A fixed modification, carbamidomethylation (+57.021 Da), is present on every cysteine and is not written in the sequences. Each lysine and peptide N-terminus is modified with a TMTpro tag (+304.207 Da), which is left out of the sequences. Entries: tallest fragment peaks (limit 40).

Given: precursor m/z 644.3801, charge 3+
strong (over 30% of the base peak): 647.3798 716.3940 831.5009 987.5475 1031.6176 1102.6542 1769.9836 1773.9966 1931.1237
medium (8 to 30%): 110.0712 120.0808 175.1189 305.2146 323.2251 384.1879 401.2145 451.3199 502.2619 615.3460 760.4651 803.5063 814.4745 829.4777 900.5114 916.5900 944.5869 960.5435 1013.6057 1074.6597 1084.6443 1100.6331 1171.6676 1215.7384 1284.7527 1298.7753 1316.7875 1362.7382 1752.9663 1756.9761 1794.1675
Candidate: RADLAISAITITPER - 0.99
Chemical formula: C78[13C]7H148N22[15N]2O26
Bonds covered: 11 of 14
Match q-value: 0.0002
Source protein: Glutamate receptor ionotropic, delta-1 (Grid1, Q62640)
Position in protein: 512-526
Taxon: Rattus norvegicus
Precursor neutral mass: 1930.118 Da
Explained peaks: 175.1189 -> y1; 401.2145 -> y3; 502.2619 -> y4; 615.3460 -> y5; 716.3940 -> y6; 829.4777 -> y7; 900.5114 -> y8; 987.5475 -> y9; 1100.6331 -> y10; 1171.6676 -> y11; 1284.7527 -> y12; 647.3798 -> b3; 760.4651 -> b4; 831.5009 -> b5; 944.5869 -> b6; 1031.6176 -> b7; 1102.6542 -> b8; 1215.7384 -> b9; 1316.7875 -> b10; 384.1879 -> y3-NH3; 1013.6057 -> b7-H2O; 1084.6443 -> b8-H2O; 1298.7753 -> b10-H2O; 803.5063 -> a5; 916.5900 -> a6; 1074.6597 -> a8; 1931.1237 -> precursor; 305.2146 -> tag ion

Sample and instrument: The material is from Rattus norvegicus. Recorded for this sample: material: hippocampus; time: aged (70 weeks old at start); tmt mix: ethanol gavage and water gavage rats; fraction: 6. The protein sample was treated with trypsin for digestion. Spectrometer: Q Exactive HF.